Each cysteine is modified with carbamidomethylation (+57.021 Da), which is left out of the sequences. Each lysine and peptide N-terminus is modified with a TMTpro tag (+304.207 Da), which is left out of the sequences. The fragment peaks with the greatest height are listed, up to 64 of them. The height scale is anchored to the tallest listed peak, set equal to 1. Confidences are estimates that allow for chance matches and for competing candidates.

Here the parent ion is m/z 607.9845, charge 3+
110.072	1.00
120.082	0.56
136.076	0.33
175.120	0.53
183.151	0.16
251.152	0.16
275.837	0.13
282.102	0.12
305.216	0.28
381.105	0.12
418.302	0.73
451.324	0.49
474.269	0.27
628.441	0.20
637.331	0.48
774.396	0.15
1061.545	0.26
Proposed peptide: LPLCEMHYALDR, secure, 99%
Calculated mass: 1820.9238 Da
Precursor error: +4.3 ppm
Intensity explained: 67%
Protein match: Probable helicase with zinc finger domain (Helz, Q6DFV5)
Protein positions: 598-609
Organism: Mus musculus
Precursor neutral mass: 1820.932 Da
Fragment annotation:
175.120  y1
474.269  y4
637.331  y5
774.396  y6
418.302  b1
628.441  b3
110.072  Imm-H
136.076  Imm-Y
305.216  intact tag

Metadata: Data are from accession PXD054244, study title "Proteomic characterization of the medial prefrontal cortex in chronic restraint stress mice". Sample from Mus musculus. Cleaved with trypsin. Mass spectrometer: Orbitrap Fusion Lumos.